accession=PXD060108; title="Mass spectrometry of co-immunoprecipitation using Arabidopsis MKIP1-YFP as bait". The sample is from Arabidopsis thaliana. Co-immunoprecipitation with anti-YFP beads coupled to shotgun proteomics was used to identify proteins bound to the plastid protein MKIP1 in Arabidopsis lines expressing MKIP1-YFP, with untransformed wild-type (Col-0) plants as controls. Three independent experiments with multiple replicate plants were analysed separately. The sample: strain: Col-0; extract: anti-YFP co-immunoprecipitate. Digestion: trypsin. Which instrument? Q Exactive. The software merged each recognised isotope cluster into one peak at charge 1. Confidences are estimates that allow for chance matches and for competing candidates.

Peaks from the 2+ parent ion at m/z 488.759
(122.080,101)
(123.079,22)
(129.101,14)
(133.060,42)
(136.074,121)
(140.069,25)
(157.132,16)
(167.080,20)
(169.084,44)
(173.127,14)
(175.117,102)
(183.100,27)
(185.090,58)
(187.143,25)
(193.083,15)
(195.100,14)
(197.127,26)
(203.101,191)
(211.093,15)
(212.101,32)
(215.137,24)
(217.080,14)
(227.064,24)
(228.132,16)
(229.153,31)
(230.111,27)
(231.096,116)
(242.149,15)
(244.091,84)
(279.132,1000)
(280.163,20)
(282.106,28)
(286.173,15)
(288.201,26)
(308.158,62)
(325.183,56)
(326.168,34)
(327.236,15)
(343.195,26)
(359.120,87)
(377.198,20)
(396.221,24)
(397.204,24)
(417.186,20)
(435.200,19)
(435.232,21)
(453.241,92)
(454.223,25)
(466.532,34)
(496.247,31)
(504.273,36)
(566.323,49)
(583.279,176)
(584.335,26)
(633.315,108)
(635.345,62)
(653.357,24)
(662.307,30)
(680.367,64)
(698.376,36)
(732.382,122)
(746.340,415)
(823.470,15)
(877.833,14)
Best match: QTLAGLNPY
Conf.: secure
Formula: C44H69N11O14
Calculated monoisotopic mass: 975.5025 Da
Backbone bonds with an ion: 4 of 8
Specificity: one end was not made by the enzyme
Residues the ladder does not order: Q1-T2, A4-L6, P8-Y9
Annotated peaks:
(122.080,101) "?"
(123.079,22) "?"
(129.101,14) "?"
(133.060,42) "?"
(136.074,121) "imm Y"
(140.069,25) "?"
(157.132,16) "?"
(167.080,20) "?"
(169.084,44) "?"
(173.127,14) "?"
(175.117,102) "?"
(183.100,27) "?"
(185.090,58) "?"
(187.143,25) "?"
(193.083,15) "?"
(195.100,14) "?"
(197.127,26) "?"
(203.101,191) "?"
(211.093,15) "?"
(212.101,32) "b(2)-H2O"
(215.137,24) "?"
(217.080,14) "?"
(227.064,24) "?"
(228.132,16) "?"
(229.153,31) "?"
(230.111,27) "b(2)"
(231.096,116) "?"
(242.149,15) "internal LAG"
(244.091,84) "?"
(279.132,1000) "y(2)"
(280.163,20) "?"
(282.106,28) "?"
(286.173,15) "internal TLA"
(288.201,26) "?"
(308.158,62) "?"
(325.183,56) "b(3)-H2O"
(326.168,34) "b(3)-NH3"
(327.236,15) "?"
(343.195,26) "b(3)"
(359.120,87) "?"
(377.198,20) "?"
(396.221,24) "b(4)-H2O"
(397.204,24) "b(4)-NH3"
(417.186,20) "?"
(435.200,19) "?"
(435.232,21) "?"
(453.241,92) "b(5)-H2O"
(454.223,25) "b(5)-NH3"
(466.532,34) "?"
(496.247,31) "?"
(504.273,36) "?"
(566.323,49) "b(6)-H2O"
(583.279,176) "?"
(584.335,26) "b(6)"
(633.315,108) "?"
(635.345,62) "?"
(653.357,24) "?"
(662.307,30) "?"
(680.367,64) "b(7)-H2O"
(698.376,36) "b(7)"
(732.382,122) "?"
(746.340,415) "?"
(823.470,15) "?"
(877.833,14) "?"